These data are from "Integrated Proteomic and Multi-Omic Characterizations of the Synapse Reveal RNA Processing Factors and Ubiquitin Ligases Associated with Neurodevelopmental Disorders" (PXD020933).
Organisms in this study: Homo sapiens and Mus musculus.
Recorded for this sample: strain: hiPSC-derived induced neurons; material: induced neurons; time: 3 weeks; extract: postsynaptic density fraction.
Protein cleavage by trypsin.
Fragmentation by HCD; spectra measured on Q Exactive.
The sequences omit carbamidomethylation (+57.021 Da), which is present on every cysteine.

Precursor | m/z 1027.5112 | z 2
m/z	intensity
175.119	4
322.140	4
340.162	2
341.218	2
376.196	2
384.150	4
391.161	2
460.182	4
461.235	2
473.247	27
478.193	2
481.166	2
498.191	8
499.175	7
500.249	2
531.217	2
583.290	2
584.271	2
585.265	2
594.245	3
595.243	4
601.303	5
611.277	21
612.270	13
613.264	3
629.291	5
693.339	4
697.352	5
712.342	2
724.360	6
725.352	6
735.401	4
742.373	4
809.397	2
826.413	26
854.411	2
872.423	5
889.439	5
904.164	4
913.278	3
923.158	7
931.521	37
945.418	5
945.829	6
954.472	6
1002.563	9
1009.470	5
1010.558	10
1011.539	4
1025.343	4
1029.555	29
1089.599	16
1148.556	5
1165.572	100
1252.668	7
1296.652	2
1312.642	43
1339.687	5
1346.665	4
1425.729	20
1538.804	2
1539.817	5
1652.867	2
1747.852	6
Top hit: EGSQNLLFPNQPQQPNSR
Confidence: 0.99
Competing matches: -
Modified residues: none; Formula: C87H136N28O30; Theoretical neutral mass: 2052.9977 Da; Mass error: +4.9 ppm; Matched intensity: 61%; Cleavages seen: 11 of 17; Precursor neutral mass: 2053.008 Da
Matched peaks: 175.119: y1, 340.162: int(PNQ), 341.218: int(NLL), 376.196: y3, 384.150: b4-18, 473.247: y4, 498.191: b5-18, 499.175: b5-17, 583.290: y10(2+), 584.271: y5-17, 601.303: y5, 611.277: b6-18, 612.270: b6-17, 629.291: b6, 712.342: y6-17, 724.360: b7-18, 725.352: b7-17, 742.373: b7, 809.397: y7-17, 826.413: y7, 872.423: b8-17, 889.439: b8, 954.472: y8, 1148.556: y10-17, 1165.572: y10, 1312.642: y11, 1425.729: y12, 1538.804: y13, 1652.867: y14